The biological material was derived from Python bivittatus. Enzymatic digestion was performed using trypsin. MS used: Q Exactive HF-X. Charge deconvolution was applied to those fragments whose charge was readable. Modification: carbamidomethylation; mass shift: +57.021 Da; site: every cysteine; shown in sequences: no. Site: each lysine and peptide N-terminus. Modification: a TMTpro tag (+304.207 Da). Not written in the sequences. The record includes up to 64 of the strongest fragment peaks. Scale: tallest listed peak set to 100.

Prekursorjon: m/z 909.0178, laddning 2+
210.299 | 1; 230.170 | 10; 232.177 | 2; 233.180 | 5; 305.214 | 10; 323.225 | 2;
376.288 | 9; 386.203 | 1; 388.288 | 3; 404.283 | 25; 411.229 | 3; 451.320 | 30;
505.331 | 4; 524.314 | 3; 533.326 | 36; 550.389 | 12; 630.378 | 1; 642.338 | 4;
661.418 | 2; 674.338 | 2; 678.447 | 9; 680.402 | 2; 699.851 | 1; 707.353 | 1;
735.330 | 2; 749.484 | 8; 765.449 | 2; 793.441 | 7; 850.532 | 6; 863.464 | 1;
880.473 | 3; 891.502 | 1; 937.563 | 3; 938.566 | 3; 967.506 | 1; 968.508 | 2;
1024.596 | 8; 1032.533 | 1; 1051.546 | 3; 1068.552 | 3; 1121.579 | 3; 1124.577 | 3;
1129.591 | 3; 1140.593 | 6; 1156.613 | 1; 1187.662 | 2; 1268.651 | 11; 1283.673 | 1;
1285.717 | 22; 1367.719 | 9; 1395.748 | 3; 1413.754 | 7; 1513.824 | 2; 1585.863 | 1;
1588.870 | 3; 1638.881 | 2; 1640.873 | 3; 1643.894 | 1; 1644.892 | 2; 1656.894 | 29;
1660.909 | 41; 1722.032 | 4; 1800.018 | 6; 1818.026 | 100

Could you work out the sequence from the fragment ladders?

A neutral mass of 1816.021 Da follows from the precursor at m/z 909.0178 with charge 2+.

With water plus a proton (19.018) as the starting point, the y ladder from the C-terminus reads:
y1 451.320: +432.302 = K(+304.21)
y2 550.389: +99.069 = V
y3 678.447: +128.058 = Q
y4 749.484: +71.037 = A
y5 850.532: +101.048 = T
y6 937.563: +87.031 = S
y7 1024.596: +87.033 = S
y8 1187.662: +163.066 = Y
y10 1413.754: +226.092 = a gap that fits E + P (order open)
Delta mass, final y ion to intact peptide (MH+): 403.27 = V with the terminal +304.21

b series | from N-terminus | start H+ (1.007):
b1 404.283: +403.276 = V with the terminal +304.21
b2 533.326: +129.043 = E
b3 630.378: +97.052 = P
b4 793.441: +163.063 = Y
b5 880.473: +87.032 = S
b6 967.506: +87.033 = S
b7 1068.552: +101.046 = T

Peptide matched to the spectrum: VEPYSSTAQVK, computed mass 1816.023 Da.

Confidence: 0.99
Peak identities: 533.326 b2; 451.320 y1; 404.283 b1; 550.389 y2; 305.214 intact tag; 376.288 a1; 678.447 y3; 1024.596 y7; 749.484 y4; 1413.754 y10; 793.441 b4; 850.532 y5; 505.331 a2; 1068.552 b7; 1121.579 b8-H2O; 937.563 y6; 1395.748 y10-H2O; 880.473 b5; 765.449 a4; 661.418 y3-NH3; 1187.662 y8; 630.378 b3; 967.506 b6